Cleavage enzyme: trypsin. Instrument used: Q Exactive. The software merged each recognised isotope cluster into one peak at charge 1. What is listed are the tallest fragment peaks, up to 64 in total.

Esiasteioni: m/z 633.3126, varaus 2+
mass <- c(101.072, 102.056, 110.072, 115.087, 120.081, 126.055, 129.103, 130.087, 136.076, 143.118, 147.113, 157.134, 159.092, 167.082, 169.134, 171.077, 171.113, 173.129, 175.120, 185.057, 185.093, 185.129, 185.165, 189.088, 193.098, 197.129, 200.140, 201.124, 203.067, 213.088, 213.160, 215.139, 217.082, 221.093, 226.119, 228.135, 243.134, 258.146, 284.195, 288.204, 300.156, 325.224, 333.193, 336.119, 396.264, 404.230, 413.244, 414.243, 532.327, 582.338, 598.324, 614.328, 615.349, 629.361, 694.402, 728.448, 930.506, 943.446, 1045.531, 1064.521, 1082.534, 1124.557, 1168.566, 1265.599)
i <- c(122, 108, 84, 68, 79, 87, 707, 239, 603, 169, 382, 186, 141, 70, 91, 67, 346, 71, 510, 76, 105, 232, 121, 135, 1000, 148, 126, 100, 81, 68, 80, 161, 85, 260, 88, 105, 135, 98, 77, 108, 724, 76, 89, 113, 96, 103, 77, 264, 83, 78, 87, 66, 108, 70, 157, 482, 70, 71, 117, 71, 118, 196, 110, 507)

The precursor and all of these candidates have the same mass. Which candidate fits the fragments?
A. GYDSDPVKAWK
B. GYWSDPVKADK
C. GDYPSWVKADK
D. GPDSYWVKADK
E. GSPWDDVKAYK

Answer A: GYDSDPVKAWK. b and y ions matched: 9 for A, 3 for B, 3 for C, 1 for D and 1 for E.

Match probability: 99%
Peak labels: 129.103 = y1-H2O; 130.087 = y1-NH3; 136.076 = Imm-Y; 147.113 = y1; 159.092 = Imm-W; 193.098 = a2; 221.093 = b2; 325.224 = internal PVK; 333.193 = y2; 336.119 = b3; 396.264 = internal PVKA; 404.230 = y3; 532.327 = y4; 582.338 = internal PVKAW; 728.448 = y6; 930.506 = y8; 1045.531 = y9